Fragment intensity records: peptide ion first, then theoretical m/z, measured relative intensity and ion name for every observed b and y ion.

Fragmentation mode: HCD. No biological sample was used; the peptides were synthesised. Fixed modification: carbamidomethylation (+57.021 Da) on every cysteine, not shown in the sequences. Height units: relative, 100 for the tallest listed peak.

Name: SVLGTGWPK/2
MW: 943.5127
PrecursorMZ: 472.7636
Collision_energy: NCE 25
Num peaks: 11
147.11 3 y1
187.11 60 b2
244.17 17 y2
300.19 8 b3
357.21 1 b4
379.71 15 y7^2
430.24 1 y3
487.27 7 y4
588.31 10 y5
645.34 54 y6
758.42 100 y7

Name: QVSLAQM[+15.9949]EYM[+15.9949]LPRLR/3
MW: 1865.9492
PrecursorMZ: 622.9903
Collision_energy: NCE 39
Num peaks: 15
175.12 100 y1
228.13 31 b2
271.18 17 y4^2
288.20 19 y2
315.17 12 b3
327.72 10 y5^2
401.24 4 y6^2
482.77 21 y7^2
541.36 40 y4
547.29 21 y8^2
654.44 15 y5
684.84 4 y10^2
801.48 4 y6
820.42 4 y13^2
964.54 4 y7

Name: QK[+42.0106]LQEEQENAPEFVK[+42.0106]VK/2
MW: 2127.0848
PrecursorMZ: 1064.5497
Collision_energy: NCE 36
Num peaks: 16
147.11 19 y1
246.18 18 y2
299.17 72 b2
412.26 43 b3
416.29 99 y3
515.36 34 y4
540.31 4 b4
662.42 35 y5
791.47 4 y6
888.52 100 y7
959.56 19 y8
1073.60 16 y9
1202.64 16 y10
1330.70 4 y11
1459.74 6 y12
1588.79 9 y13

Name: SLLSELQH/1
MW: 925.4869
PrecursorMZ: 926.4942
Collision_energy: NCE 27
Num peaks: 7
156.08 100 y1
284.14 80 y2
397.22 63 y3
530.28 66 b5
613.29 48 y5
643.37 45 b6
771.42 61 b7

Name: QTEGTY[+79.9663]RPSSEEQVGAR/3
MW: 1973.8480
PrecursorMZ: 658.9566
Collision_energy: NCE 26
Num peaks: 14
230.11 10 b2
265.66 2 y5^2
303.18 21 y3
330.18 3 y6^2
402.25 12 y4
530.30 9 y5
608.31 10 y11^2
729.82 45 y12^2
780.35 21 y13^2
788.39 4 y7
808.86 100 y14^2
873.38 56 y15^2
875.42 3 y8
923.90 18 y16^2